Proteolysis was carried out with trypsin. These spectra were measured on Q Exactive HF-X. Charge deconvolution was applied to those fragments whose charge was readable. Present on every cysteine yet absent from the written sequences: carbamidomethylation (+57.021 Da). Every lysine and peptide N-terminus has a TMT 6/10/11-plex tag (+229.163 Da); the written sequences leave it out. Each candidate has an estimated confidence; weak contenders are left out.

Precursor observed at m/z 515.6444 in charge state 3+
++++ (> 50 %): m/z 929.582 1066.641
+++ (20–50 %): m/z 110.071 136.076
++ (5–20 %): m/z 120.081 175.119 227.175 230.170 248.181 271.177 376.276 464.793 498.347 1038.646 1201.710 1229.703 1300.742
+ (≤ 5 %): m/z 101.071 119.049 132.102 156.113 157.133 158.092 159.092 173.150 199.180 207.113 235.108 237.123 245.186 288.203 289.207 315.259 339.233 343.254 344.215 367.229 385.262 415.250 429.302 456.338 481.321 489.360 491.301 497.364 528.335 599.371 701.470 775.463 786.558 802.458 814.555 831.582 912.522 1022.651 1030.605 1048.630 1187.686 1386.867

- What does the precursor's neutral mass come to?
  1543.911 Da, where the mass equals 3 times (m/z − 1.00728).

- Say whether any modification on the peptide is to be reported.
  No, there is none to report.

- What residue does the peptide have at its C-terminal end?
  Leucine or isoleucine, L/I.

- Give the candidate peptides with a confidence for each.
  NKLDHYAII
Certainty: very strong

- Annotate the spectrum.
  * 110.071 = imm(H)
* 132.102 = y1
* 136.076 = imm(Y)
* 207.113 = int YA-CO
* 227.175 = y2-H2O
* 230.170 = whole tag
* 235.108 = int YA
* 245.186 = y2
* 344.215 = b1
* 701.470 = b2
* 786.558 = a3
* 814.555 = b3
* 929.582 = b4
* 1038.646 = a5
* 1048.630 = b5-H2O
* 1066.641 = b5
* 1201.710 = y8
* 1229.703 = b6
* 1300.742 = b7

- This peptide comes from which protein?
  Large ribosomal subunit protein uL23 (RPL23A, P62750), residues 69 to 77.

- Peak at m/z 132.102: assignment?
  m/z 132.102 is y1: the last residue (I), charge 1+.

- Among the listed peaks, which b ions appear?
  b1, b2, b3, b4, b5, b6 and b7.

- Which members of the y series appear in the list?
  y1, y2 and y8.